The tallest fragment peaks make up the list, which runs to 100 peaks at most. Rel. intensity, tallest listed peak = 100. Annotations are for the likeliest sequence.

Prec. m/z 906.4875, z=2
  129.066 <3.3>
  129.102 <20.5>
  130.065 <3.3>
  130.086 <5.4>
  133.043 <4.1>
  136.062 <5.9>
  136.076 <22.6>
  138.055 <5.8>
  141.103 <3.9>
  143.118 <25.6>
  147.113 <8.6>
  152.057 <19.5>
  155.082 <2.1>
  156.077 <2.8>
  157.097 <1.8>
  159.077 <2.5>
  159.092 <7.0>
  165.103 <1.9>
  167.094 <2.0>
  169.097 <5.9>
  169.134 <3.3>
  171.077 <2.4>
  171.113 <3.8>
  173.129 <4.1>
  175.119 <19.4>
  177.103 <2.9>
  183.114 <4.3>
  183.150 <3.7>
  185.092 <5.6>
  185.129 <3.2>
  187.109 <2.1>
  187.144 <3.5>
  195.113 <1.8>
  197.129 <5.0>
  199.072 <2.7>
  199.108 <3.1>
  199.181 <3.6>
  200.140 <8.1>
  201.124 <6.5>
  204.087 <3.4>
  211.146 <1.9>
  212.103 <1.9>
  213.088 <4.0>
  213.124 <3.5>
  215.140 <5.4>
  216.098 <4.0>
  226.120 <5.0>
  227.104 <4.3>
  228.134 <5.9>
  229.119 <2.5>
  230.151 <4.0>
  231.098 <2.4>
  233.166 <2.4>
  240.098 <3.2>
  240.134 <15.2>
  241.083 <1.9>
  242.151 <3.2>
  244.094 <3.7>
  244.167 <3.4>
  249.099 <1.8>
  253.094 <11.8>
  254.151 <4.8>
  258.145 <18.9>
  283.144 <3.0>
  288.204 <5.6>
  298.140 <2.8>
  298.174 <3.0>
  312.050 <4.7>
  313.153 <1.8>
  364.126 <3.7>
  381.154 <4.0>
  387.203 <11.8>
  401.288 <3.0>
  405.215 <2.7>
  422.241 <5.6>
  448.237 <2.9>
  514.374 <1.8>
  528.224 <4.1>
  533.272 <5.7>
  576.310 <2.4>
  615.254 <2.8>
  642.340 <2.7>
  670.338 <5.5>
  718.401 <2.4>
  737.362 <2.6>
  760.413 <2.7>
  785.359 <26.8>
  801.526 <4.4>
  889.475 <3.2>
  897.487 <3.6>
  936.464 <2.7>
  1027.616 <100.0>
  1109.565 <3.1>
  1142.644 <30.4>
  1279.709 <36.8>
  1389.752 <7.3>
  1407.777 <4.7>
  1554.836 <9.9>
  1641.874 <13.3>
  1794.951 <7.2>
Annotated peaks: 175.119 = y1, 288.204 = y2, 401.288 = y3, 514.374 = y4, 801.526 = y7, 1027.616 = y9, 1142.644 = y10, 1279.709 = y11, 1407.777 = y12, 1554.836 = y13, 1641.874 = y14, 171.113 = b1, 258.145 = b2, 405.215 = b3, 533.272 = b4, 670.338 = b5, 785.359 = b6, 1389.752 = y12-H2O, 240.134 = b2-H2O, 387.203 = b3-H2O, 143.118 = a1, 230.151 = a2, 642.340 = a5, 897.487 = precursor-H2O²⁺, 169.097 = internal-SV-H2O, 185.092 = internal-DP-CO, 187.109 = internal-SV, 199.108 = internal-PE-CO, 213.088 = internal-DP, 227.104 = internal-PE, 231.098 = internal-ET, 253.094 = internal-HD, 381.154 = internal-QHD, 528.224 = internal-FQHD
Candidate peptides: {"[+57.0215]-LSFQHDPETSVLILR": "85%", "other": "15%"}
Chemical formula: C81H130N22O25 | Theoretical neutral mass: 1810.9577 Da | Mass error: +1.5 ppm | Backbone bonds with an ion: 11 of 14 | From protein: Neutral alpha-glucosidase AB (Ganab, Q8BHN3) | Protein's organism: Mus musculus | Order not fixed by the main ion series: P7-E8, T9-V11

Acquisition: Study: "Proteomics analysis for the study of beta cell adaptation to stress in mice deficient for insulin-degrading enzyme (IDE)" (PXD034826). The sample material stems from Mus musculus. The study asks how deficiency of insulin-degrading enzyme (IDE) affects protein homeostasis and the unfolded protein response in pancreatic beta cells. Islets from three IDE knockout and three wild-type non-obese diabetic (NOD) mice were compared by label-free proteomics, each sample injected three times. Sample details: strain: NOD; material: pancreatic islets. The enzyme used for digestion was trypsin. The peptides were measured on timsTOF. The peak lists were processed by MaxQuant, which moves fragments of known charge to their 1+ m/z.